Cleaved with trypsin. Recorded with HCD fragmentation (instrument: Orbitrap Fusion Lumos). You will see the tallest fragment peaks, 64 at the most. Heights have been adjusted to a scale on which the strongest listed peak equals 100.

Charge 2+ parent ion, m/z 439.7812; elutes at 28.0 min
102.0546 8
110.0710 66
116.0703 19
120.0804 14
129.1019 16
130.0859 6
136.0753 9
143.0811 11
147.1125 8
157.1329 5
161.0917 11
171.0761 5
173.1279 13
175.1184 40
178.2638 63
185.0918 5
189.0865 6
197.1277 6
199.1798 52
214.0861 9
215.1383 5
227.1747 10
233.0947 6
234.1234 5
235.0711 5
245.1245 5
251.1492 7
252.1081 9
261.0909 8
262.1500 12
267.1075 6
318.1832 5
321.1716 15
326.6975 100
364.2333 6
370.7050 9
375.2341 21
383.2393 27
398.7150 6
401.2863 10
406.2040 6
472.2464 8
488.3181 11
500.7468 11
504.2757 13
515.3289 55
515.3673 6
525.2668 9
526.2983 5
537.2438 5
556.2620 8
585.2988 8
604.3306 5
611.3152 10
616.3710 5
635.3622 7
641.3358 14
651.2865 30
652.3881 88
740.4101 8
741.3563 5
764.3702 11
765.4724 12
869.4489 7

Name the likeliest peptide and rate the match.
IIHNLIR (prob. 90%)

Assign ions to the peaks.
110.0710  immonium H
175.1184  y1
199.1798  a2
227.1747  b2
251.1492  internal IH
252.1081  internal HN
318.1832  y5-NH3++
326.6975  y5++
364.2333  b3
383.2393  y6++
401.2863  y3
515.3289  y4
635.3622  y5-NH3
652.3881  y5
765.4724  y6

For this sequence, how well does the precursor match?
The calculated m/z comes out at 439.7822, for an error of -2.2 ppm.

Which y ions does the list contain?
y1, y3, y4, y5 and y6.